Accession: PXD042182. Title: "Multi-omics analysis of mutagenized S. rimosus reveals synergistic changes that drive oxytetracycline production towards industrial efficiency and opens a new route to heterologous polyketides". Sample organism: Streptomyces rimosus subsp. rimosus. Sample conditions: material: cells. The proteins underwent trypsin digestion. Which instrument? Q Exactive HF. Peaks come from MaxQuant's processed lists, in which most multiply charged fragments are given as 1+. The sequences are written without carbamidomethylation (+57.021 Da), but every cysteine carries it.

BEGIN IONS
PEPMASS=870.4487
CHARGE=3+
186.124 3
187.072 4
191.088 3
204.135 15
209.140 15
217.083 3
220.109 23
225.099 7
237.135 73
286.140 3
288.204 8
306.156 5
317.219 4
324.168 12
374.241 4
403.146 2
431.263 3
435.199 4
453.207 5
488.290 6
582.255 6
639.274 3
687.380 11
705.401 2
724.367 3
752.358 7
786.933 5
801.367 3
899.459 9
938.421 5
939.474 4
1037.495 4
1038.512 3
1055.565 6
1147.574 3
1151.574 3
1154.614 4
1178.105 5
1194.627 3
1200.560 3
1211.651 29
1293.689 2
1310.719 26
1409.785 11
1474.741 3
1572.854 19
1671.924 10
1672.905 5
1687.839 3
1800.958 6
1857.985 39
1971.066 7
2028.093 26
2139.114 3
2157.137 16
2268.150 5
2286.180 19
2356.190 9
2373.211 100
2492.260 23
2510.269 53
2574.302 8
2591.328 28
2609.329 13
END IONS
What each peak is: 204.135 [y2] | 317.219 [y3] | 374.241 [y4] | 431.263 [y5] | 488.290 [y6] | 687.380 [y8] | 899.459 [y10] | 1055.565 [y11] | 1211.651 [y13] | 1310.719 [y14] | 1409.785 [y15] | 705.401 [y15++] | 1572.854 [y16] | 786.933 [y16++] | 1671.924 [y17] | 1800.958 [y18] | 1857.985 [y19] | 1971.066 [y20] | 2028.093 [y21] | 2157.137 [y22] | 2286.180 [y23] | 2373.211 [y24] | 2510.269 [y25] | 237.135 [b2] | 324.168 [b3] | 453.207 [b4] | 582.255 [b5] | 639.274 [b6] | 752.358 [b7] | 938.421 [b9] | 1037.495 [b10] | 1200.560 [b11] | 186.124 [y2-H2O] | 1194.627 [y13-NH3] | 1293.689 [y14-NH3] | 2139.114 [y22-H2O] | 2268.150 [y23-H2O] | 2356.190 [y24-NH3] | 1178.105 [y24-H2O++] | 2492.260 [y25-H2O] | 306.156 [b3-H2O] | 435.199 [b4-H2O] | 209.140 [a2] | 724.367 [a7] | 2609.329 [prec] | 187.072 [internal EG] | 217.083 [internal SE] | 225.099 [internal HS] | 286.140 [internal GEV] | 403.146 [internal SEEG]
ID: VHSEEGLGEVYVVGVRPDAQGGGLGK
Probability: 99%
Close rivals: -
PTMs: none; Elemental formula: C113H181N33O38; Precursor error: -0.1 ppm; Share of listed intensity explained: 87%; Backbone bonds with an ion: 21 of 25; From protein: Mycothiol acetyltransferase (mshD2, A0ABY3Z5N6); Taxon: Streptomyces rimosus; Precursor neutral mass: 2608.324 Da